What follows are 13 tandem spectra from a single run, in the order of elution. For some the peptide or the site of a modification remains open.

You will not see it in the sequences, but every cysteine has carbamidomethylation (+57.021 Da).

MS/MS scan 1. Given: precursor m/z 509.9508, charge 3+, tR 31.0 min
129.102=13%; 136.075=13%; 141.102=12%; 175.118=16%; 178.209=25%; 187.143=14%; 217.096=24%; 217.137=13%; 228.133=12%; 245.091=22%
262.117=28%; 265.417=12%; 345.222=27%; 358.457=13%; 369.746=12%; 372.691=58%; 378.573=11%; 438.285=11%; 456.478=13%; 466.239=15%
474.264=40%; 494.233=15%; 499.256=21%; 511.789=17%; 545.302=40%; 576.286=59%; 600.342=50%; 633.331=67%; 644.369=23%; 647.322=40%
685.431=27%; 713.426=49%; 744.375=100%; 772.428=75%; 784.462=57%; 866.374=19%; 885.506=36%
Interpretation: ARTLTGIAPAGGWTR [probable, 90%]
Annotation: y1 at 175.118, y7 2+ at 372.691, y5 at 576.286, b6 at 600.342, y6 at 647.322, a7 at 685.431, b7 at 713.426, y7 at 744.375, b8 at 784.462
Probable second peptide in the scan: FNAGDHLGAVAEVAR, charge 3, m/z 509.60; its peaks: b2 at 262.117, y3 at 345.222, y4 at 474.264, y5 at 545.302, y6 at 644.369, y8 at 772.428, y9 at 885.506

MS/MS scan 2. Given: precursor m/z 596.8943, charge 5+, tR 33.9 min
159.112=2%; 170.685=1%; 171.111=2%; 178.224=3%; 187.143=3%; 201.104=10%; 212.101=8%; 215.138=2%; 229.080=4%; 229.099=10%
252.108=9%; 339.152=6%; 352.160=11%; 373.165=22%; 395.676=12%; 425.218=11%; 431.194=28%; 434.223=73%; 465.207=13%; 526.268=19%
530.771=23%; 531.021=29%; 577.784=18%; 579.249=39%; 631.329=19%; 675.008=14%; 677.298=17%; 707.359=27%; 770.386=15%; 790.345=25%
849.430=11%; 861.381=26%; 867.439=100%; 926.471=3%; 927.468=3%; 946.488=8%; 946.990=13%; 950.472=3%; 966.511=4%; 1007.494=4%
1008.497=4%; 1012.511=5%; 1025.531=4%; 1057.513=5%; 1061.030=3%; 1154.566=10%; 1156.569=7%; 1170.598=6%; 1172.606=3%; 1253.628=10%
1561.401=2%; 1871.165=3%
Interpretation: [Acetyl]-ADVHNPNAPMLEQHTIGFVPASDRHGK [probable, 90%]
Annotation: int. IG at 171.111, int. TI-CO at 187.143, int. PM-CO at 201.104, int. NP at 212.101, int. TI at 215.138, b2 at 229.080, int. PM at 229.099, int. HN at 252.108, int. DVH at 352.160, b7 2+ at 395.676, y8-H2O 2+ at 425.218, b8 2+ at 431.194, y8 2+ at 434.223, b4 at 465.207, b5 at 579.249, y17 3+ at 631.329, y18 3+ at 675.008, y19 3+ at 707.359, y7 at 770.386, b7 at 790.345, y8-H2O at 849.430, b8 at 861.381, y8 at 867.439, y17 2+ at 946.488, y17 2+ M+1 at 946.990, y9 at 966.511, b19 2+ at 1057.513, y11 at 1170.598

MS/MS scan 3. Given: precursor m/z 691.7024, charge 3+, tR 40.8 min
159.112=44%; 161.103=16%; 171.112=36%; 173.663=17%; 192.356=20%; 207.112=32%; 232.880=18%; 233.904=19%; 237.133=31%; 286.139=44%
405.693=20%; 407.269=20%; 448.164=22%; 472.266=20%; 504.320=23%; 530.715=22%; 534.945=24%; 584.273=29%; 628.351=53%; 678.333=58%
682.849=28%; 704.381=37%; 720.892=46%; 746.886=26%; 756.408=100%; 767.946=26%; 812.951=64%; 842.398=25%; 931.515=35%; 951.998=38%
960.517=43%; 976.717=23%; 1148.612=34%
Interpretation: VADYLAANPQVKDELTAVR [probable, 90%]
Annotation: b2 at 171.112, b3 at 286.139, y11 2+ at 628.351, y13 2+ at 720.892, y14 2+ at 756.408, y15 2+ at 812.951, y8 at 931.515, y17 2+ at 951.998

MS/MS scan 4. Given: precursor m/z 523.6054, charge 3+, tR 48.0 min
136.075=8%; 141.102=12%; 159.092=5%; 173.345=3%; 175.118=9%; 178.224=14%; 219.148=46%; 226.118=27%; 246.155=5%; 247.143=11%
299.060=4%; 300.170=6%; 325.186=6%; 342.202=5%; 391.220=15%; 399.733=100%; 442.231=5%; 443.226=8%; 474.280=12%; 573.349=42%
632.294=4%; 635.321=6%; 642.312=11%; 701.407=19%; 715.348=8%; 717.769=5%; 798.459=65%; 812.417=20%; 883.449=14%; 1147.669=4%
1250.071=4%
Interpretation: LWSDALAGICAHVR [probable, 90%]
Annotation: immonium W at 159.092, y1 at 175.118, b2 at 300.170, y8 2+ at 442.231, y12 2+ at 635.321, y5 at 642.312, y7 at 812.417, y8 at 883.449
Probable second peptide in the scan: FVPQVLWR, charge 2, m/z 522.80; its peaks: b2 at 247.143, y3 at 474.280, y4 at 573.349, y5 at 701.407, y6 at 798.459

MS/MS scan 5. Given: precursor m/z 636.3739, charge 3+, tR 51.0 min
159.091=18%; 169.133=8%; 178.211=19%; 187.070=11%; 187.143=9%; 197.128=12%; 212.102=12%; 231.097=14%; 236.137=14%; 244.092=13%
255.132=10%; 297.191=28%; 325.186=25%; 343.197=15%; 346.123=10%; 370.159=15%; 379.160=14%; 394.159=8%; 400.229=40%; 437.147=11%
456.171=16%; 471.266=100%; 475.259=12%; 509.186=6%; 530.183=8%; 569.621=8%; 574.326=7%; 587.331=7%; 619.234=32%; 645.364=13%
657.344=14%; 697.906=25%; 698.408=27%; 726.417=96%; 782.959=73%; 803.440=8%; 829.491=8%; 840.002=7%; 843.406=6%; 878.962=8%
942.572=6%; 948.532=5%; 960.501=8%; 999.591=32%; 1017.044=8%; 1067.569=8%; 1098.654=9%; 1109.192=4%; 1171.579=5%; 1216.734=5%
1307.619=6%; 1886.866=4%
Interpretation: AGTIIGPAQVGLLAAVGRDK [secure, 99%]
Annotation: b3-H2O at 212.102, b4-H2O at 325.186, b4 at 343.197, y3-H2O at 400.229, y4 at 475.259, y5 at 574.326, y6 at 645.364, y14 2+ at 697.906, y14 2+ M+1 at 698.408, y15 2+ at 726.417, y16 2+ at 782.959, y8 at 829.491, y9 at 942.572, y10 at 999.591, y11 at 1098.654

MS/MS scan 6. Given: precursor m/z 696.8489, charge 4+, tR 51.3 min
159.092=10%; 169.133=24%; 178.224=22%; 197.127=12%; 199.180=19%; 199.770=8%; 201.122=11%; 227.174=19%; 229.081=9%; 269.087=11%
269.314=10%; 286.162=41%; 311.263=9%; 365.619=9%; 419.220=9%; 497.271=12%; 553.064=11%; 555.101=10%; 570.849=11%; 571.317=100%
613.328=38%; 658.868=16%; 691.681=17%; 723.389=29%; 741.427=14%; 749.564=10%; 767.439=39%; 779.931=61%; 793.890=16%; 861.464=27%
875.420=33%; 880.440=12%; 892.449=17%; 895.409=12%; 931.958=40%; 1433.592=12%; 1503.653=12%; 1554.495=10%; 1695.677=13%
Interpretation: ISQSVAEEEMERTALDIDPVPGAAQK [uncertain, 60%]; else anything else [uncertain, 40%]
Annotation: b2 at 201.122, y6 2+ at 286.162, b5-H2O at 497.271, y6 at 571.317, y8 at 767.439, b16 2+ at 895.409

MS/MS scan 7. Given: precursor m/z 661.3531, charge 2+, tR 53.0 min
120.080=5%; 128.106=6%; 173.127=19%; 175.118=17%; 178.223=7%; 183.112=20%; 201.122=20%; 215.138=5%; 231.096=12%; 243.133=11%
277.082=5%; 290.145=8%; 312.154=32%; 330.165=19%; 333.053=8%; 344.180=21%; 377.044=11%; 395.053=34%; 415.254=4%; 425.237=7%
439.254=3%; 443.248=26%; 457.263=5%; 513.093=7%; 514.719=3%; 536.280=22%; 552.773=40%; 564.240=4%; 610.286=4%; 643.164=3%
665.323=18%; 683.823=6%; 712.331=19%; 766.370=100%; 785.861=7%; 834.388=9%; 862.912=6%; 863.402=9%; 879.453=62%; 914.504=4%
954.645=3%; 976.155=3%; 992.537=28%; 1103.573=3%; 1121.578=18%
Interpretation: VTELITEFVDR [secure, 99%]
Annotation: immonium F at 120.080, a2 at 173.127, y1 at 175.118, b2-H2O at 183.112, b2 at 201.122, int. IT at 215.138, int. TE at 231.096, int. EL at 243.133, y2 at 290.145, b3-H2O at 312.154, b3 at 330.165, int. TEL at 344.180, a4 at 415.254, b4-H2O at 425.237, b4 at 443.248, int. TELI at 457.263, y4 at 536.280, y5 at 665.323, y6 at 766.370, y7 at 879.453, y8 at 992.537, y9-H2O at 1103.573, y9 at 1121.578

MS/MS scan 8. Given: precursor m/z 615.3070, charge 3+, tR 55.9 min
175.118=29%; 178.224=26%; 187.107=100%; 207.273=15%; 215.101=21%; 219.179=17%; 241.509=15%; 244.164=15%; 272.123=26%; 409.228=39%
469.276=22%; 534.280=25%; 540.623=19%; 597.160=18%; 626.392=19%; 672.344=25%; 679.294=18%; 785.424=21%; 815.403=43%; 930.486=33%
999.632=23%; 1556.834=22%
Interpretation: DVGMVFQHFNLFPHR [probable, 90%]
Annotation: y1 at 175.118, a2 at 187.107, b2 at 215.101, b3 at 272.123, y3 at 409.228, y8 2+ at 534.280, y13 2+ at 815.403, y7 at 930.486

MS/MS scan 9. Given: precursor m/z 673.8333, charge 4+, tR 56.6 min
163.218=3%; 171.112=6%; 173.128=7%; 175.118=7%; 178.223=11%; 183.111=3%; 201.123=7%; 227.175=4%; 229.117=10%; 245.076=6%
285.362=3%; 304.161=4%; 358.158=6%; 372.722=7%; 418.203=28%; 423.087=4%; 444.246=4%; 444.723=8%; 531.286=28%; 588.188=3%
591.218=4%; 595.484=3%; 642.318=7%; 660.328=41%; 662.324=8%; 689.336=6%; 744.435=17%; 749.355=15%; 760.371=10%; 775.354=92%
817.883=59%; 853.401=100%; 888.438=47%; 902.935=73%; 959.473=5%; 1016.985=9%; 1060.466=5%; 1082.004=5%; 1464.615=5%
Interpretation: KLSDGDFTLDREAADAVLDEINER [secure, 99%]
Annotation: int. AV at 171.112, int. LS-CO at 173.128, y1 at 175.118, int. LS-H2O at 183.111, int. LS at 201.123, int. LD at 229.117, int. DE at 245.076, y2 at 304.161, int. LDE at 358.158, y3 at 418.203, b4 at 444.246, y7 2+ at 444.723, y4 at 531.286, y5-H2O at 642.318, y5 at 660.328, b12 2+ at 689.336, b14 2+ at 760.371, y6 at 775.354, b15 2+ at 817.883, b16 2+ at 853.401, y7 at 888.438, b17 2+ at 902.935, b18 2+ at 959.473, b19 2+ at 1016.985

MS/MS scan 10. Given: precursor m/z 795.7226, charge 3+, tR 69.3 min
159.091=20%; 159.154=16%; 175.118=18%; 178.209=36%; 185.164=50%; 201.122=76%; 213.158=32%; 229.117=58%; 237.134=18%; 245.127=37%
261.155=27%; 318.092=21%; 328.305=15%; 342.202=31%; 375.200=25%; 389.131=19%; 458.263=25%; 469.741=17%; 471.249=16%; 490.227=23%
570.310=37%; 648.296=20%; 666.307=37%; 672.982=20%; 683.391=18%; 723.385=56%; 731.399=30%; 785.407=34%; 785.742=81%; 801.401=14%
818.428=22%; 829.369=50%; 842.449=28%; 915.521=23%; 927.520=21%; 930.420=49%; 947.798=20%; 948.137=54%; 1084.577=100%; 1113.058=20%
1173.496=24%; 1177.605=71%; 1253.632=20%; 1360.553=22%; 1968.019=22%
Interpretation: VLIDLEPFVGEDGATYEFENK [probable, 90%]
Annotation: a2 at 185.164, b2 at 213.158, y2 at 261.155, y5-H2O at 648.296, y5 at 666.307, b6 at 683.391, y6 at 829.369, b8 at 927.520, y7 at 930.420, y10 at 1173.496
Probable second peptide in the scan: DLIDSDAVGEPGELTREELLDALIKDAER, charge 4, m/z 796.41; its peaks: y1 at 175.118, b2 at 229.117, b3 at 342.202, y3 at 375.200, y4 at 490.227, y6 at 731.399, y8 at 915.521

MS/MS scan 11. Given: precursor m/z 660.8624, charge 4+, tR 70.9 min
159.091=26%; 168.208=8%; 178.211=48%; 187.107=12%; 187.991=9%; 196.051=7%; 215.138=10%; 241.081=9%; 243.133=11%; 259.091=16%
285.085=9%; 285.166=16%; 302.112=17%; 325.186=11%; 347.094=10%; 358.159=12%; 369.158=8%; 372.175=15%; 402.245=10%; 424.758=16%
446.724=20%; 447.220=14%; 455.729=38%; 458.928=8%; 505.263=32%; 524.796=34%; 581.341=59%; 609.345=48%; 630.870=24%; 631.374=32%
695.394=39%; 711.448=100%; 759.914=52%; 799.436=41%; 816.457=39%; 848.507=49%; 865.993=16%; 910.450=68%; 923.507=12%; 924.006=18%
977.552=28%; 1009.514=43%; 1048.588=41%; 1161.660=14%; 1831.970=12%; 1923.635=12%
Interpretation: QRPQVWDVLEEVIAEHPVLLNR [secure, 99%]
Annotation: immonium W at 159.091, int. LE-CO at 215.138, int. EE-H2O at 241.081, int. LE at 243.133, int. EE at 259.091, b2 at 285.166, int. WD at 302.112, int. PQV at 325.186, int. EEV at 358.159, int. LEE at 372.175, y3 at 402.245, y7 2+ at 424.758, b7-H2O 2+ at 446.724, b7-NH3 2+ at 447.220, b7 2+ at 455.729, b8 2+ at 505.263, y9 2+ at 524.796, y10 2+ at 581.341, b5 at 609.345, y11 2+ at 630.870, y11 2+ M+1 at 631.374, y12 2+ at 695.394, y6 at 711.448, y13 2+ at 759.914, y14 2+ at 816.457, y7 at 848.507, y15 2+ at 865.993, b7 at 910.450, y16 2+ at 923.507, y16 2+ M+1 at 924.006, y8 at 977.552, b8 at 1009.514, y9 at 1048.588, y10 at 1161.660

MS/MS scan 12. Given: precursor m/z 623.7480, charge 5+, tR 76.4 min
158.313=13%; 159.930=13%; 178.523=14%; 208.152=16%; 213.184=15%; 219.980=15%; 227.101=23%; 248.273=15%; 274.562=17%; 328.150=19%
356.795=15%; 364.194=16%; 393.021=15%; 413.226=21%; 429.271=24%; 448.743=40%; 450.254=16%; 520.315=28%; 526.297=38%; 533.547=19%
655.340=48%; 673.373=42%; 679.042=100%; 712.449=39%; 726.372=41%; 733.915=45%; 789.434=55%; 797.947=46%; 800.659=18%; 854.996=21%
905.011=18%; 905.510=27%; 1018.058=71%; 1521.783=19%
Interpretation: QLAAAAEAVAALPETIQEAVQEVVSPPKKR [probable, 90%]
Annotation: int. PE at 227.101, int. PET at 328.150, y9 2+ at 520.315, b6 at 526.297, b7 at 655.340, y18 3+ at 679.042, y6 at 712.449, b8 at 726.372, y13 2+ at 733.915, y14-NH3 2+ at 789.434, y14 2+ at 797.947, y16 2+ at 905.011, y16 2+ M+1 at 905.510, y18 2+ at 1018.058

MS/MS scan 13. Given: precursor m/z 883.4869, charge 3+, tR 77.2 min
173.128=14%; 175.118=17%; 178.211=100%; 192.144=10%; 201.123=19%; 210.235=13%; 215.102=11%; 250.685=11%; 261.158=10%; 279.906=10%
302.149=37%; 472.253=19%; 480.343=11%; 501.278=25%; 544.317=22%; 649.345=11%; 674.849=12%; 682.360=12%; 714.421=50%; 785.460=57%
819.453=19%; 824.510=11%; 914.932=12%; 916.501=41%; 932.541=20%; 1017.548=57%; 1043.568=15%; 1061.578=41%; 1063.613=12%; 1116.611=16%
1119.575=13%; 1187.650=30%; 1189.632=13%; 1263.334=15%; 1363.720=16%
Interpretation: HPLVCLVIEPFGVAVTMAGIQQLR [probable, 90%]
Annotation: int. VT-CO at 173.128, y1 at 175.118, int. VT at 201.123, int. PFG at 302.149, int. PFGVA at 472.253, y4 at 544.317, y6 at 714.421, y7 at 785.460, b7 at 819.453, y8 at 916.501, b8 at 932.541, y9 at 1017.548, b9-H2O at 1043.568, b9 at 1061.578, y10 at 1116.611, y11 at 1187.650

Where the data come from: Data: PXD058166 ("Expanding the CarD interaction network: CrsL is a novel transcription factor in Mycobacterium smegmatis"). The biological source of the sample is Mycolicibacterium smegmatis. Digestion protease: trypsin. Measured on Orbitrap Fusion Lumos (HCD).